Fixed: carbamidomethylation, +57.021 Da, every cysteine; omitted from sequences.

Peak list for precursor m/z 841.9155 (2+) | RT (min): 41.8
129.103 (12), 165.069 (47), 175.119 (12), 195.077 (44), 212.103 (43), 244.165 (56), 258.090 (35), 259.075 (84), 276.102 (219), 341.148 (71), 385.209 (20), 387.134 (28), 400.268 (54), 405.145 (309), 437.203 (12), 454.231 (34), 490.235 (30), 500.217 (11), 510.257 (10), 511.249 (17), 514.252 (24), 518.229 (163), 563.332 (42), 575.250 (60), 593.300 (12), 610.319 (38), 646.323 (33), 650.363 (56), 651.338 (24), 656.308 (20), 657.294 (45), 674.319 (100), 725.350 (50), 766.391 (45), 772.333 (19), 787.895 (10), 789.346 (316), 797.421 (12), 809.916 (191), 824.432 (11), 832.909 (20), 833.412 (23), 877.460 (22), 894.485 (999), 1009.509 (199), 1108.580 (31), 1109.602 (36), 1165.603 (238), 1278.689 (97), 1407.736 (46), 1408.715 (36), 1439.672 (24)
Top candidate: M(+15.99)QELGVDPFSYRPK [99%]
Mods: oxidation on M1
Theoretical neutral mass: 1681.8134 Da
Precursor mass error: +1.8 ppm
Source protein: Myogenic factor 6 (MYF6, P23409)
Residues whose order the peaks leave open: M1-Q2, P8-F9, P13-K14
Annotation: 894.485 y7 | 789.346 b7 | 405.145 b3 | 1165.603 y10 | 276.102 b2 | 1009.509 y8 | 809.916 precursor-CH4SO++ | 518.229 b4 | 674.319 b6 | 1278.689 y11 | 259.075 b2-NH3 | 341.148 b3-CH4SO | 575.250 b5 | 650.363 y5 | 244.165 y2 | 400.268 y3 | 725.350 b7-CH4SO | 1407.736 y12 | 657.294 b6-NH3 | 212.103 b2-CH4SO | 563.332 y4 | 610.319 b6-CH4SO | 258.090 b2-H2O | 454.231 b4-CH4SO | 646.323 a6 | 1108.580 y9 | 490.235 a4 | 387.134 b3-H2O | 1439.672 b12 | 833.412 precursor-H2O++ 13C | 877.460 y7-NH3 | 656.308 b6-H2O | 385.209 internal LGVD | 832.909 precursor-H2O++ | 511.249 b5-CH4SO | 129.103 y1-H2O | 500.217 b4-H2O

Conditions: This sample is of Homo sapiens origin. Cleaved with trypsin. Frag. method: HCD.